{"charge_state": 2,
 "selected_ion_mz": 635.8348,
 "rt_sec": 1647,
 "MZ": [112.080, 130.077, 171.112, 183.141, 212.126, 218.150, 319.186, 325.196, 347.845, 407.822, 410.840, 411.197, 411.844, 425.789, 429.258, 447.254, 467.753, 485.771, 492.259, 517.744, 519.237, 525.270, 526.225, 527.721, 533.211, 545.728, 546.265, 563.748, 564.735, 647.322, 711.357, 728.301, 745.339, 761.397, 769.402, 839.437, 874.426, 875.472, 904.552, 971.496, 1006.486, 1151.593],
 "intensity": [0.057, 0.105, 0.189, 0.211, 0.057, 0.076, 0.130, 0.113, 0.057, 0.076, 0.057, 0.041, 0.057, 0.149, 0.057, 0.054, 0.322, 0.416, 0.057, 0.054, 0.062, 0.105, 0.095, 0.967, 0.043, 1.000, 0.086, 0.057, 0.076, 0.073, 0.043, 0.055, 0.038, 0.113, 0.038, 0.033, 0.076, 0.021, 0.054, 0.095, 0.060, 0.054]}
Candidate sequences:
* LGEPLNAEQTAK | 90%
Modified residues: none | Elemental formula: C54H91N15O20 | Error: -1.1 ppm | Share of listed intensity explained: 6% | Bond coverage: 3 of 11 | Organism: Corynebacterium glutamicum | Precursor neutral mass: 1269.655 Da | Residues whose order the peaks leave open: L1-G2, E3-E8, Q9-T10, A11-K12
Fragment assignments: b2 171.112 | y2 218.150 | y4 447.254

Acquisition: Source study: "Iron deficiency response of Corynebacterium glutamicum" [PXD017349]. The sample material stems from Corynebacterium glutamicum ATCC 13032. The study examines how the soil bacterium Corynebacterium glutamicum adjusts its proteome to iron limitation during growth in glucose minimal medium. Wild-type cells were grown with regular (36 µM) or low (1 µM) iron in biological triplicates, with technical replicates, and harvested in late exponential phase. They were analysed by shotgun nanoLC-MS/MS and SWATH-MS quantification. Experimental condition: strain: ATCC 13032; genotype: wild type; material: cells; medium: glucose minimal medium; time: late exponential phase; treatment: regular iron; dose: 36 µM iron. For digestion, trypsin was used. Instrument used: TripleTOF 6600.